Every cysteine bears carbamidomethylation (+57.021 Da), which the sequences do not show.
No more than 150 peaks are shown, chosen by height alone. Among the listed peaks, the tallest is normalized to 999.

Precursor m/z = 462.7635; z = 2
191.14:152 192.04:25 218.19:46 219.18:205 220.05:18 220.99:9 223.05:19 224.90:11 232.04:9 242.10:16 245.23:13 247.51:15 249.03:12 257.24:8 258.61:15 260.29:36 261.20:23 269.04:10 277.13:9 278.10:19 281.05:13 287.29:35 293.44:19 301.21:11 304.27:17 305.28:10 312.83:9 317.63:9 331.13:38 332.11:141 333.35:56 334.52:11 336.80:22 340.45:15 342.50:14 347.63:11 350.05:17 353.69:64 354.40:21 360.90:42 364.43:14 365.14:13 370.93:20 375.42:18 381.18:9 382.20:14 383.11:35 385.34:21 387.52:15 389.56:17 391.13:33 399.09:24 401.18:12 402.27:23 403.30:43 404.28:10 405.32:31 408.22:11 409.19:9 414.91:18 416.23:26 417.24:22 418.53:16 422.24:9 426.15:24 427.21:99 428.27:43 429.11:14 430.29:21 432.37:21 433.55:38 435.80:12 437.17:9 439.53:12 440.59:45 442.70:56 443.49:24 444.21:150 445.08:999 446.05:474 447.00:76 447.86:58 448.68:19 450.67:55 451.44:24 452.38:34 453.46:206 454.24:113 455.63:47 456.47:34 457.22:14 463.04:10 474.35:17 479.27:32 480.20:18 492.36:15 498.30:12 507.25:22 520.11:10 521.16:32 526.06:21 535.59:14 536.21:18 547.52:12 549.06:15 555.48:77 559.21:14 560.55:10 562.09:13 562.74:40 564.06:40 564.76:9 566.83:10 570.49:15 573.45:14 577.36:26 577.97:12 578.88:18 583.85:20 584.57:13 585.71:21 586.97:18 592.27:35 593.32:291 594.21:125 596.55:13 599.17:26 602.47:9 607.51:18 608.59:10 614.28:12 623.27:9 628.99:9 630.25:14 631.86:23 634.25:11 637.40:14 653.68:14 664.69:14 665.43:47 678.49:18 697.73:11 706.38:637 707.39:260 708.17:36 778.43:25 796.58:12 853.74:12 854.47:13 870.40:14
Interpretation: AFLFLDAK (prob. 99%)
Formula: C46H69N9O11; Mass error: +0.9 ppm; Explained intensity: 29%; From protein: Protein disulfide-isomerase (KP509_01G011100, A0A8T2VI33); Position in protein: 273-280; Neutral mass: 923.512 Da; Stretches of unproven order: none
Labelled peaks:
ion	m/z
a2	191.14
y2	218.19
b2	219.18
b3	332.11
y7²⁺	427.21
parent-H2O²⁺	453.46
b4	479.27
b5	592.27
y5	593.32
y5 iso1	594.21
y6	706.38
b7	778.43

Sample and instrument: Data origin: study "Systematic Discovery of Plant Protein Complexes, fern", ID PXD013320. Sample: Ceratopteris richardii. The sample: run type: fraction series; material: frond extract; extract: native extract, size exclusion chromatography. The digest was prepared with trypsin. MS/MS acquired on Orbitrap Fusion. Fragment m/z values are accurate only to about 0.5.